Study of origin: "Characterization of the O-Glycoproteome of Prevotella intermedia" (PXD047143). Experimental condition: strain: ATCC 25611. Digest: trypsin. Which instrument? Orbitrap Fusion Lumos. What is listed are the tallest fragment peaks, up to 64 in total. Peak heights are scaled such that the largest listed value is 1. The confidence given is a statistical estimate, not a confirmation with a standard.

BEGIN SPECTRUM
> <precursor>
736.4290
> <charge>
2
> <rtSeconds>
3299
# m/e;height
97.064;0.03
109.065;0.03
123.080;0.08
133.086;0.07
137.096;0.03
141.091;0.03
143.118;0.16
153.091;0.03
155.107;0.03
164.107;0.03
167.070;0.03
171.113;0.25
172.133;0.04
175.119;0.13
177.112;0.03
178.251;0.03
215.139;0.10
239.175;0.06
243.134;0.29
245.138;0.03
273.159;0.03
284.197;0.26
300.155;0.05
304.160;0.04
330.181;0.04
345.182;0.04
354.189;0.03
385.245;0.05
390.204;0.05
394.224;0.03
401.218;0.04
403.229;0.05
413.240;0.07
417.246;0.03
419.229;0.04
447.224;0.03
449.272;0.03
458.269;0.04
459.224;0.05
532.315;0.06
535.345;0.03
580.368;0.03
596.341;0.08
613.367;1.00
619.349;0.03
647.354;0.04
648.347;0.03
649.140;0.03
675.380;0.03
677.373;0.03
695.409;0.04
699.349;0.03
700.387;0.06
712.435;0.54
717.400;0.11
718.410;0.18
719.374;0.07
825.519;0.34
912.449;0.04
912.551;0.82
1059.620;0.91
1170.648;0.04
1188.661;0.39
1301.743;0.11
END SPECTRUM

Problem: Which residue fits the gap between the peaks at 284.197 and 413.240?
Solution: A gap of 129.043 fits glutamate (E), residue mass 129.043.

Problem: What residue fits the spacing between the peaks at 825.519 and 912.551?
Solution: The gap amounts to 87.032; the matching residue is serine (S) at residue mass 87.032.

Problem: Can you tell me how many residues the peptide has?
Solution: Residues: 13.

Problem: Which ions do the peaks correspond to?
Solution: y1+ = 175.119, y2+ = 304.160, y3+ = 403.229, y5+ = 613.367, y6+ = 712.435, y7+ = 825.519, y8+ = 912.551, y9+ = 1059.620, y10+ = 1188.661, y11+ = 1301.743, b2+ = 171.113, b3+ = 284.197, b4+ = 413.240, y5-NH3+ = 596.341, y6-NH3+ = 695.409, y10-H2O+ = 1170.648, a2+ = 143.118, a4+ = 385.245, int LE-CO = 215.139, int LE = 243.134, int LEF = 390.204

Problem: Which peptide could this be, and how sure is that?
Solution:
- GILEFSLVPIVER - high, 99%

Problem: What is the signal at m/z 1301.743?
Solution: Ion: y11+. m/z: 1301.743. Corresponds to the last 11 residues (LEFSLVPIVER), charge 1+.

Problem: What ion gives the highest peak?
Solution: At m/z 613.367 the ion is y5+, which denotes the last 5 residues (PIVER), charge 1+.

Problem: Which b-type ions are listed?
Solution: b2, b3 and b4.